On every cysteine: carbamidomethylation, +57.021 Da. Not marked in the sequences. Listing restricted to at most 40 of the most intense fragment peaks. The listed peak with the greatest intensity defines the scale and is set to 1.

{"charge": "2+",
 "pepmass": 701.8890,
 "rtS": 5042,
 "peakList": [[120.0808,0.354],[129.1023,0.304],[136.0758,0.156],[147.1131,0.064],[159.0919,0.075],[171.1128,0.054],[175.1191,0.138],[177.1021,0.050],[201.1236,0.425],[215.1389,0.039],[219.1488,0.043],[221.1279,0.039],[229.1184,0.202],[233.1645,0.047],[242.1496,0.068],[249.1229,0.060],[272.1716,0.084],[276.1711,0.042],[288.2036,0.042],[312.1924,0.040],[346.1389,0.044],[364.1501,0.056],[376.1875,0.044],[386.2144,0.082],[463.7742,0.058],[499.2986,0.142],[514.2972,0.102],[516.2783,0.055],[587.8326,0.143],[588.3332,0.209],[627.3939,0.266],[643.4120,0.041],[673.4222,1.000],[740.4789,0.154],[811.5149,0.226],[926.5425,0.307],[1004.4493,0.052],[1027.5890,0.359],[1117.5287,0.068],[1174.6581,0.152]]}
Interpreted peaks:
  175.1191 y1 +R
  272.1716 y2 +P
  386.2144 y3 +N
  499.2986 y4 +L
  627.3939 y5 +K
  740.4789 y6 +I
  811.5149 y7 +A
  926.5425 y8 +D
  463.7742 y8(2+)
  1027.5890 y9 +T
  514.2972 y9(2+)
  1174.6581 y10 +F
  587.8326 y10(2+)
  229.1184 b2 +DL
  376.1875 b3 +F
  201.1236 a2
  221.1279 internal FT-CO
  249.1229 internal FT
  346.1389 internal FTD-H2O
  364.1501 internal FTD
  120.0808 imm. F
  588.3332 y10(2+) isotope
Peptide candidates:
#1 DLFTDAIKLNPR, very high, 99%
Elemental formula: C63H103N17O19; Calculated monoisotopic mass: 1401.7616 Da; Bond coverage: 10 of 11; Order not fixed by the main ion series: D1-L2

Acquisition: The biological source of the sample is Homo sapiens. Sample conditions: clinical group: histologically normal; time: fetal; material: heart; extract: basic reversed-phase peptide fractionation; method: basic reversed-phase fractionation, LTQ Orbitrap Elite; fraction: 14. Peptide fragmentation: HCD.